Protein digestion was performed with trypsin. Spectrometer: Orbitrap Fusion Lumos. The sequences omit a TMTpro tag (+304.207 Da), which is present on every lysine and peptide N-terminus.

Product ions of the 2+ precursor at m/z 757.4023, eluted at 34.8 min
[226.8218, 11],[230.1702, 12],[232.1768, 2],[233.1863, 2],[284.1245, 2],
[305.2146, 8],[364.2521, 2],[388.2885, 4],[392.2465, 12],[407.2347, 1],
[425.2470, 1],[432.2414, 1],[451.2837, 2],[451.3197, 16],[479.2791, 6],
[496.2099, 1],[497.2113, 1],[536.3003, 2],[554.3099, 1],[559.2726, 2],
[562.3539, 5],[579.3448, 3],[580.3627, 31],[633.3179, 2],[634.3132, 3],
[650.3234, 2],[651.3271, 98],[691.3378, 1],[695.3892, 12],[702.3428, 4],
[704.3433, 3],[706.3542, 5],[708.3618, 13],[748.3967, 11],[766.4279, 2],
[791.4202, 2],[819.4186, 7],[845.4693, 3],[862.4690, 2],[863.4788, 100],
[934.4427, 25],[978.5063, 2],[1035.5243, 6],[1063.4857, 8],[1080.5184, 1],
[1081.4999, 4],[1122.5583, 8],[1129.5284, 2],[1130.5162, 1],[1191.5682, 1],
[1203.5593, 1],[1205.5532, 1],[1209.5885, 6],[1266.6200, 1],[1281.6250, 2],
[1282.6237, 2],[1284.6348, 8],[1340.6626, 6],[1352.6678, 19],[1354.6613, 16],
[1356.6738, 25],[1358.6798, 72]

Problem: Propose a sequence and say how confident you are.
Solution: SSGDPADQ[Deamidated]K 0.99

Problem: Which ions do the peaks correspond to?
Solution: 863.4788 is y5; 651.3271 is b4; 580.3627 is y2; 934.4427 is b7; 451.3197 is y1; 695.3892 is y3; 392.2465 is b1; 748.3967 is precursor-H2O++; 305.2146 is tag ion; 1063.4857 is b8; 1122.5583 is y8; 819.4186 is b6; 479.2791 is b2; 1035.5243 is y7; 562.3539 is y2-H2O; 845.4693 is y5-H2O; 536.3003 is b3; 978.5063 is y6; 364.2521 is a1; 766.4279 is y4; 284.1245 is internal DPA; 451.2837 is a2; 633.3179 is b4-H2O; 791.4202 is a6; 432.2414 is y5++